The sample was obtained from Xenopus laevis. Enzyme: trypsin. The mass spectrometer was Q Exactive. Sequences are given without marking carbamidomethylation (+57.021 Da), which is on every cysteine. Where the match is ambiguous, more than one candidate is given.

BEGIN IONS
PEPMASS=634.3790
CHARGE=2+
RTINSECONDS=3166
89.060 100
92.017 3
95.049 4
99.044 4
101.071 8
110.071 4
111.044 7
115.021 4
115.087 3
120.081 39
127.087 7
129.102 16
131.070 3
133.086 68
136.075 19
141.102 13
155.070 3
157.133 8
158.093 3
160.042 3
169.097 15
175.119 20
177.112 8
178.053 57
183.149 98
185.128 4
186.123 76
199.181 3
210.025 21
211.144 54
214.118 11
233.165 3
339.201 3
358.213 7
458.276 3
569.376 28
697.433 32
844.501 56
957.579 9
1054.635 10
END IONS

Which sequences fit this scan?
  NVPLFGAPIALR 99%

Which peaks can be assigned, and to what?
y1 (175.119); y5 (569.376); y7 (697.433); y8 (844.501); y9 (957.579); y10 (1054.635); b2 (214.118); y1-NH3 (158.093); a2 (186.123); GAPI internal (339.201); PLF internal (358.213); F immonium (120.081)

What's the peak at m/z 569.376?
At m/z 569.376: y5, corresponding to the last 5 residues (PIALR), charge 1+.

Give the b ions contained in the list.
b2.